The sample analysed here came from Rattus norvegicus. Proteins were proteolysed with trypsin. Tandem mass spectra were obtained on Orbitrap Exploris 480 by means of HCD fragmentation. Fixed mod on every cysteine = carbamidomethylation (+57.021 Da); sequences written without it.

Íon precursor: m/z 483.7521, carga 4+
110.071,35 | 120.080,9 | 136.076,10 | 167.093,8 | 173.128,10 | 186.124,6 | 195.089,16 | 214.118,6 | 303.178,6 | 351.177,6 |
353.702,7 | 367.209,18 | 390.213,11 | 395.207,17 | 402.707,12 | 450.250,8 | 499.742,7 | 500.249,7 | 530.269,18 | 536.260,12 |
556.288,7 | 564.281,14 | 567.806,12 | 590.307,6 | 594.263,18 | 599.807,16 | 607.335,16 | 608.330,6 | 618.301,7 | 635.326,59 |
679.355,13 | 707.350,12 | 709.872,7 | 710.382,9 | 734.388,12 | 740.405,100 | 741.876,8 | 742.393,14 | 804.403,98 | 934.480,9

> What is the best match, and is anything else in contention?
* VNVHGGAVSLGHPIGM[Oxidation]SGAR (prob. 99%)

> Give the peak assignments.
110.071 -> imm. H; 167.093 -> internal HG-28; 186.124 -> a2; 195.089 -> internal HG; 214.118 -> b2; 303.178 -> y3; 351.177 -> internal NVH; 390.213 -> y4; 395.207 -> internal SLGH; 402.707 -> y8^2; 450.250 -> b4; 499.742 -> y10^2; 530.269 -> y6-64; 556.288 -> y11^2; 564.281 -> b6; 567.806 -> y12-64^2; 594.263 -> y6; 599.807 -> y12^2; 607.335 -> a7; 618.301 -> b7-17; 635.326 -> b7; 707.350 -> y7; 734.388 -> b8; 740.405 -> y8-64; 741.876 -> y16^2; 804.403 -> y8; 934.480 -> y10-64

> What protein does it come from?
Acetyl-CoA acetyltransferase, mitochondrial (Acat1, P17764), residues 371 to 390.